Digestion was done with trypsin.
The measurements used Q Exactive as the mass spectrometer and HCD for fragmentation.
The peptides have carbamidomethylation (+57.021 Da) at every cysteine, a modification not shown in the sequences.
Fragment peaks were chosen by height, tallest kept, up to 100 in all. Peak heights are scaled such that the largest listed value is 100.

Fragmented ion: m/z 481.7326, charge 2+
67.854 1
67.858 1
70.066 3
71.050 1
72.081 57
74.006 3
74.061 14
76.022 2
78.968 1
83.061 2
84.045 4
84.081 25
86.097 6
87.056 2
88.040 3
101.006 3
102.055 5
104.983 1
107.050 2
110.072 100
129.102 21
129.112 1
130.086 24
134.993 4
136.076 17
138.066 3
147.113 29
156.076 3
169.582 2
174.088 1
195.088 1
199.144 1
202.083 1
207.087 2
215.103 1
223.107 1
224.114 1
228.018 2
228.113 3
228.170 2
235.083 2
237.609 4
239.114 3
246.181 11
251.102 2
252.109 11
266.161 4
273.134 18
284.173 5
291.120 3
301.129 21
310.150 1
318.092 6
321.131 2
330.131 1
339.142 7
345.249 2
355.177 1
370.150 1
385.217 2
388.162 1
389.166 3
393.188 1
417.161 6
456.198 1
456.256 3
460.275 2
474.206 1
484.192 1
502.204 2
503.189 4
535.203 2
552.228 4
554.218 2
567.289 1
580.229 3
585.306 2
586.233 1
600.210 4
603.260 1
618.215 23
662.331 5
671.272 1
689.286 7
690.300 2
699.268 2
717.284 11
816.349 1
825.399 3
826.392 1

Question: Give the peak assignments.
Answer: 147.113 y(1), 246.181 y(2), 345.249 y(3), 460.275 y(4), 662.331 y(6), 825.399 y(7), 301.129 b(2), 388.162 b(3), 503.189 b(4), 618.215 b(5), 717.284 b(6), 816.349 b(7), 129.102 y(1)-18, 130.086 y(1)-17, 228.170 y(2)-18, 370.150 b(3)-18, 600.210 b(5)-18, 699.268 b(6)-18, 273.134 a(2), 689.286 a(6), 199.144 internal VV, 215.103 internal DV, 223.107 internal YS-28, 251.102 internal YS, 318.092 internal SDD, 330.131 internal DDV, 417.161 internal SDDV, 72.081 V immonium, 84.081 K-17 immonium, 88.040 D immonium, 110.072 H immonium, 136.076 Y immonium

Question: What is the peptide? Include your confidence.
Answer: HYSDDVVK
P(correct): 99%
Close rivals: n/a